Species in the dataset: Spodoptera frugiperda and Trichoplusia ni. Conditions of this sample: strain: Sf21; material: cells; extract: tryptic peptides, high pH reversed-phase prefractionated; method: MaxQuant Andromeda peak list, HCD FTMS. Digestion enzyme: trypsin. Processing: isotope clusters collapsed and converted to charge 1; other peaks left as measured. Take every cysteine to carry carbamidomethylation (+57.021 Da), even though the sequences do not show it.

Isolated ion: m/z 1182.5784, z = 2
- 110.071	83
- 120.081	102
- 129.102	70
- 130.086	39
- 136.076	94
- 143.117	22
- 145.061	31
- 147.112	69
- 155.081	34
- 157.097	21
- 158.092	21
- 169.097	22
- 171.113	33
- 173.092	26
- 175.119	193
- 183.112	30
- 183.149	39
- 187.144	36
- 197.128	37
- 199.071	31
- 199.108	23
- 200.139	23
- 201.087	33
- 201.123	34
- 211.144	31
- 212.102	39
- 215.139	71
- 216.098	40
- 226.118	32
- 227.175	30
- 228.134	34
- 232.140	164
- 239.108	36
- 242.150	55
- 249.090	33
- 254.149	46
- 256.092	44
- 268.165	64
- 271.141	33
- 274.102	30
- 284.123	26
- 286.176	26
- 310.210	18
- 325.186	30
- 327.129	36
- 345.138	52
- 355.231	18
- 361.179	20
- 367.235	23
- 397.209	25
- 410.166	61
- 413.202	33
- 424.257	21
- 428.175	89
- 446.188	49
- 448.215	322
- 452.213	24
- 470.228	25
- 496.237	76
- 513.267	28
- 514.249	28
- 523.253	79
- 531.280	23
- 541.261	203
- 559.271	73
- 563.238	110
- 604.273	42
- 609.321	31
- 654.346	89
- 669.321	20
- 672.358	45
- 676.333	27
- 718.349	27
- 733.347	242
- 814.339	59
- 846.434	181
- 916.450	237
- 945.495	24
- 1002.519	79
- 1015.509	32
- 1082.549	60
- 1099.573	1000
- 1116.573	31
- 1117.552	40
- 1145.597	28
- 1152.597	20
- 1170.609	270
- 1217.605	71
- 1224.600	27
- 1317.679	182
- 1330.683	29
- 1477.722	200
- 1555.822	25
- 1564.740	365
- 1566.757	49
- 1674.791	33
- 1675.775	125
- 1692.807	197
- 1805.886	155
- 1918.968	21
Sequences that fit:
  GSEATLLQSCFAPGVIGIDSEGR | secure
Molecular formula: C100H162N28O36S
Error: -0.2 ppm
Ions assigned: 120.081 is F immonium, 129.102 is int(GV-CO), 143.117 is int(IG-CO), 145.061 is b2, 155.081 is int(PG), 157.097 is int(GV), 158.092 is y1-NH3, 169.097 is int(AP), 171.113 is int(IG), 173.092 is int(AT), 175.119 is y1, 187.144 is int(TL-CO), 197.128 is int(TL-H2O), 201.087 is int(EA), 215.139 is int(TL), 216.098 is int(QS), 226.118 is int(APG), 227.175 is int(LL), 232.140 is y2, 242.150 is int(LQ), 254.149 is int(PGV), 256.092 is b3-H2O, 268.165 is int(ATL-H2O), 274.102 is b3, 286.176 is int(ATL), 325.186 is int(APGV), 327.129 is b4-H2O, 345.138 is b4, 355.231 is int(LLQ), 361.179 is y3, 367.235 is int(PGVI), 424.257 is int(PGVIG), 428.175 is b5-H2O, 446.188 is b5, 448.215 is y4, 531.280 is a6, 541.261 is b6-H2O, 559.271 is b6, 563.238 is y5, 654.346 is b7-H2O, 672.358 is b7, 733.347 is y7, 846.434 is y8, 945.495 is y9, 1002.519 is y10, 1082.549 is y11-NH3, 1099.573 is y11, 1152.597 is y12-H2O, 1170.609 is y12, 1317.679 is y13, 1477.722 is y14, 1564.740 is y15, 1674.791 is y16-H2O, 1675.775 is y16-NH3, 1692.807 is y16, 1805.886 is y17, 1918.968 is y18